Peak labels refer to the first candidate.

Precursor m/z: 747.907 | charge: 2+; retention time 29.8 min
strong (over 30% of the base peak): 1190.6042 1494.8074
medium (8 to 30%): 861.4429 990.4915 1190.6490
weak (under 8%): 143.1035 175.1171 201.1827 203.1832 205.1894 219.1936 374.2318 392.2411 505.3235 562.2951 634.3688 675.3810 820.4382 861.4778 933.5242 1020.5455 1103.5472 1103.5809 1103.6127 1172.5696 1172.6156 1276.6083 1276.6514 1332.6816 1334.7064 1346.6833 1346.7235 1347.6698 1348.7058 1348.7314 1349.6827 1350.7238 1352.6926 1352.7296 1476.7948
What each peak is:
- 175.12: y1 +R
- 562.30: y5
- 675.38: y6 +L
- 861.44: y8 +DA
- 990.49: y9 +E
- 1103.58: y10 +L
- 392.24: b1 +[+304.2054]-S
- 505.32: b2 +L
- 634.37: b3 +E
- 820.44: b5 +DA
- 933.52: b6 +L
- 1020.55: b7 +S
- 1494.81: parent
Proposed peptide: [+304.2054]-SLEDALSQTAR
Confidence in the match: high
Mods: an iTRAQ 8-plex tag on the N-terminus
Formula: C55[13C]7H107N18[15N]O23
Calculated mass: 1493.7992 Da
Share of listed intensity explained: 51%
Cleavages seen: 7 of 10
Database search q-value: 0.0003
Species: Felis catus
Measured neutral mass: 1493.799 Da
Order not shown by the fragments: D4-A5, Q8-A10

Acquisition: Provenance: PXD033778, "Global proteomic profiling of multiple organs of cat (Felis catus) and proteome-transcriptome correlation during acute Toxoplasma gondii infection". Species sampled: Felis catus. Sample conditions: time: 7 days post-infection. The peptides come from proteins digested with trypsin. MS instrument: TripleTOF 5600.